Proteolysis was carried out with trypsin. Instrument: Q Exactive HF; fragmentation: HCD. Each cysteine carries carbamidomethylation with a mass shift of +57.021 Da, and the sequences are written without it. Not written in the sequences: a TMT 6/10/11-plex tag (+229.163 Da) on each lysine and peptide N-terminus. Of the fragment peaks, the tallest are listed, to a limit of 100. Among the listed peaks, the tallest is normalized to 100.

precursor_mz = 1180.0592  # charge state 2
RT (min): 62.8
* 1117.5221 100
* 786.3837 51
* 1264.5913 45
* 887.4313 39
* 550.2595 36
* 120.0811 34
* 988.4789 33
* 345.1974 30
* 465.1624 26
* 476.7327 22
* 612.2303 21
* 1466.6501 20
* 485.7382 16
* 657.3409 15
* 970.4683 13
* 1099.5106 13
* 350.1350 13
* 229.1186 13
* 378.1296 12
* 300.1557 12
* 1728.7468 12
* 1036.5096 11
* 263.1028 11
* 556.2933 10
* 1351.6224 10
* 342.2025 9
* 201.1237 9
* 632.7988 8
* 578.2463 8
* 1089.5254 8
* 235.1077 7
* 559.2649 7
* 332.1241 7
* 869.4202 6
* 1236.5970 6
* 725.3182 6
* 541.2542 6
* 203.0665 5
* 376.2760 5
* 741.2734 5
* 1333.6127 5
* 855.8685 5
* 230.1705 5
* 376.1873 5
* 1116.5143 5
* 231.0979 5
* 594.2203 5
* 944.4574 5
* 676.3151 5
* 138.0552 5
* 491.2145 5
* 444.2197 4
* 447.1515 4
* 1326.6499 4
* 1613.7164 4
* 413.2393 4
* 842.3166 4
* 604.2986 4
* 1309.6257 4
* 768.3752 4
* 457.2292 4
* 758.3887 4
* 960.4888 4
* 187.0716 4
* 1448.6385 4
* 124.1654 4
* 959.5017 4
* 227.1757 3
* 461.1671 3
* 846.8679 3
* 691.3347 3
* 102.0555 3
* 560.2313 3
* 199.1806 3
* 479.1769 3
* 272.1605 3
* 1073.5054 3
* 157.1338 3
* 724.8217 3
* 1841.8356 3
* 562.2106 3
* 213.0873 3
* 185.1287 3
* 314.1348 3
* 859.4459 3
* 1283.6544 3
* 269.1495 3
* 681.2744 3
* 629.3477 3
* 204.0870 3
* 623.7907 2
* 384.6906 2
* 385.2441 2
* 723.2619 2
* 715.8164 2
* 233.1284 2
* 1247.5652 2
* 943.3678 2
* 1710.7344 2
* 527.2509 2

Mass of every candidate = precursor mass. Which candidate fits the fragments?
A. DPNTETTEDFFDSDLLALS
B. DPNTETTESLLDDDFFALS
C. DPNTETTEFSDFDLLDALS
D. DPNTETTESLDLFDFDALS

Best fit: C
For the b and y ions, the match counts are 8 for A, 7 for B, 13 for C and 7 for D.

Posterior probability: 99%
Fragment ions: 102.0555 E immonium, 120.0811 F immonium, 157.1338 internal AL-CO, 185.1287 internal AL, 187.0716 internal DA, 199.1806 internal LL-CO, 201.1237 y2-H2O, 203.0665 internal SD, 213.0873 internal TE-H2O, 227.1757 internal LL, 229.1186 internal DL, 230.1705 tag ion, 231.0979 internal TE, 235.1077 internal FS, 263.1028 internal DF, 272.1605 y3-H2O, 300.1557 internal LDA, 332.1241 internal FSD-H2O, 342.2025 internal DLL, 345.1974 b1, 350.1350 internal FSD, 376.1873 internal FDL, 378.1296 internal DFD, 413.2393 internal LLDA, 457.2292 internal DLLD, 465.1624 internal SDFD, 479.1769 internal EFSD, 491.2145 internal DFDL, 556.2933 b3, 629.3477 a4, 657.3409 b4, 758.3887 a5, 768.3752 b5-H2O, 786.3837 b5, 869.4202 b6-H2O, 887.4313 b6, 960.4888 a7, 970.4683 b7-H2O, 988.4789 b7, 1089.5254 a8, 1099.5106 b8-H2O, 1117.5221 b8, 1236.5970 a9, 1247.5652 b9-NH3, 1264.5913 b9, 1333.6127 b10-H2O, 1351.6224 b10, 1448.6385 b11-H2O, 1466.6501 b11, 1613.7164 b12, 1710.7344 b13-H2O, 1728.7468 b13, 1841.8356 b14